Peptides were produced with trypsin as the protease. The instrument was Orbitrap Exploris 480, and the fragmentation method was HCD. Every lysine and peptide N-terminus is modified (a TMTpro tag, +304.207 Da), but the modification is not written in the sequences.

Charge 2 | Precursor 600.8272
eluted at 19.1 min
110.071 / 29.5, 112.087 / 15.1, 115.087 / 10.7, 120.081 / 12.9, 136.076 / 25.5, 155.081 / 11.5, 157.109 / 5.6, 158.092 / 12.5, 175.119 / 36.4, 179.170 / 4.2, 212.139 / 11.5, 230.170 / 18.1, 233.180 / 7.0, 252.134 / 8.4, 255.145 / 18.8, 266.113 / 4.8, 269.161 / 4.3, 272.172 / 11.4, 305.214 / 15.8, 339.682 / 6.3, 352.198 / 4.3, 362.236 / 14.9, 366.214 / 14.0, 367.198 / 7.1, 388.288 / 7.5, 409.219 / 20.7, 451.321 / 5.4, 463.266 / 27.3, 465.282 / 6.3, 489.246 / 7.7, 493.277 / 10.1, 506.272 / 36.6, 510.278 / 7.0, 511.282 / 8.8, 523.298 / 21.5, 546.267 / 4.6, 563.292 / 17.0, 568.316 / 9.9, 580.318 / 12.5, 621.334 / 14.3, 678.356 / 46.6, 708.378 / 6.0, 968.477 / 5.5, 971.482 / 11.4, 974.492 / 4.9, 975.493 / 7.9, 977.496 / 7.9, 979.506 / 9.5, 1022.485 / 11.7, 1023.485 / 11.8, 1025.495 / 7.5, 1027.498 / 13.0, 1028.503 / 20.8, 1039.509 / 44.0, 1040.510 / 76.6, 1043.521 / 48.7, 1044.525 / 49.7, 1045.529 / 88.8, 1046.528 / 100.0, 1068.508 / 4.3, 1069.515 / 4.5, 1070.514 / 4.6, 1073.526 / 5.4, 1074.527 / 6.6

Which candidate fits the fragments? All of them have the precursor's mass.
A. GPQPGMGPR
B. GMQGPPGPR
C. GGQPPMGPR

Answer: B
b and y ions that find a matching peak: 3 for A, 9 for B and 3 for C.

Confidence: 99%
Peak labels: y1 (175.119) | y2 (272.172) | y5 (523.298) | y6 (580.318) | y7 (708.378) | b1 (362.236) | b2 (493.277) | b3 (621.334) | b4 (678.356) | y1-18 (157.109) | y1-17 (158.092) | y2-17 (255.145) | y4-17 (409.219) | y5-17 (506.272) | y6-17 (563.292) | a2 (465.282) | internal-GPP (252.134) | R-17 immonium (112.087) | intact tag (305.214)